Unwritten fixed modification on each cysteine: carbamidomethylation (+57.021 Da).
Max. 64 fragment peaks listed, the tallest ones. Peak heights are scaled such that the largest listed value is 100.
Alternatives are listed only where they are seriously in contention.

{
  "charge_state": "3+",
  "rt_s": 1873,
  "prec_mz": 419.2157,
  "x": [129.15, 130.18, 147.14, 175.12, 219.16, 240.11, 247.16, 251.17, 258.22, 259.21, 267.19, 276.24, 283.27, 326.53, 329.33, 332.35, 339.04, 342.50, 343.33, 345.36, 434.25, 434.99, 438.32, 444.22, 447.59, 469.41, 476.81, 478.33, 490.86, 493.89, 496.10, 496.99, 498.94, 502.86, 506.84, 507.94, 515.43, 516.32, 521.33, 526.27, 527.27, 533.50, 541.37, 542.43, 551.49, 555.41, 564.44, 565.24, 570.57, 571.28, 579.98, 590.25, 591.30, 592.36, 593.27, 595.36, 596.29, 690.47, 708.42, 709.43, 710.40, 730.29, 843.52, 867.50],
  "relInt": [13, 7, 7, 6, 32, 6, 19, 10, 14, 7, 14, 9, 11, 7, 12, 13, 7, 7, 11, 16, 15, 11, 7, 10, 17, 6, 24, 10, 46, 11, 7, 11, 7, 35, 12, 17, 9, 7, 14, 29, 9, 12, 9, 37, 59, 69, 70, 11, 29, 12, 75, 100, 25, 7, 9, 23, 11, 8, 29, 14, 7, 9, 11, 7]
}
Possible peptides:
* PGPHGFHIHEK (very strong)
Mods: none
Calculated mass: 1254.6258 Da
Precursor mass error: -0.4 ppm
Matched intensity: 39%
Bonds covered: 9 of 10
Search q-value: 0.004
Protein: Superoxide dismutase [Cu-Zn] (B9G79_16845, A0A1Z3NCG7)
Taxon: Bdellovibrio bacteriovorus
Residues the ladder does not order: G5-F6
Fragment annotation:
  147.14 y1 +K
  276.24 y2 +E
  526.27 y4 +IH
  332.35 y5²⁺ +H
  867.50 y7 +GF
  434.25 y7²⁺
  502.86 y8²⁺ +H
  551.49 y9²⁺ +P
  579.98 y10²⁺ +G
  593.27 b6
  730.29 b7 +H
  843.52 b8 +I
  490.86 b9²⁺ +H
  555.41 b10²⁺ +E
  129.15 y1-H2O
  258.22 y2-H2O
  542.43 y9-H2O²⁺
  527.27 y4 iso1

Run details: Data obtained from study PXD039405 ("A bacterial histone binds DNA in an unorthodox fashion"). Conditions of this sample: organism: Bdellovibrio bacteriovorus; material: cells; extract: sucrose gradient top fraction (soluble cytosolic proteins); method: LTQ Orbitrap Velos, CID, 120 min stepped gradient. The proteins underwent trypsin digestion. Tandem mass spectra were obtained by CID. Expect fragment mass errors of up to 0.5 m/z.